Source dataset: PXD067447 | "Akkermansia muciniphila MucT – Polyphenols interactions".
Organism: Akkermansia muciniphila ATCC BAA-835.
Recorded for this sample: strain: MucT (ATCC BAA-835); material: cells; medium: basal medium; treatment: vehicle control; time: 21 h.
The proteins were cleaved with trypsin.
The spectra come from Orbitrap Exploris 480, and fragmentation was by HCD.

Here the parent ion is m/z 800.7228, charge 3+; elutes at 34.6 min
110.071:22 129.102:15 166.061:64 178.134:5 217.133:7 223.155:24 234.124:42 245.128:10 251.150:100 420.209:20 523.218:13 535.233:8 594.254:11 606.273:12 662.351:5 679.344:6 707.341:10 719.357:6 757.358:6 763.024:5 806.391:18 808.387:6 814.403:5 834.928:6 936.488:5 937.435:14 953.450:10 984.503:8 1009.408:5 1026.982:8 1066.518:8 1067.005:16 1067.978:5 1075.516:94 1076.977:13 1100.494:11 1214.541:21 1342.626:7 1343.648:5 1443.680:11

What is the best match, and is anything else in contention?
IHPFYDALTKNYMSLADGSEK
Reliability: 0.99

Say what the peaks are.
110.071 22 imm H
129.102 15 y1-H2O
166.061 64 ?
178.134 5 ?
217.133 7 internal PF-CO
223.155 24 a2
234.124 42 ?
245.128 10 internal PF
251.150 100 b2
420.209 20 y4
523.218 13 internal PFYD
535.233 8 y5
594.254 11 internal PFYDA
606.273 12 y6
662.351 5 ?
679.344 6 ?
707.341 10 internal PFYDAL
719.357 6 y7
757.358 6 ?
763.024 5 y20+++
806.391 18 y8
808.387 6 ?
814.403 5 y15++
834.928 6 ?
936.488 5 ?
937.435 14 y9
953.450 10 y17++
984.503 8 ?
1009.408 5 ?
1026.982 8 y18++
1066.518 8 ?
1067.005 16 y19-NH3++
1067.978 5 ?
1075.516 94 y19++
1076.977 13 ?
1100.494 11 y10
1214.541 21 y11
1342.626 7 y12
1343.648 5 ?
1443.680 11 y13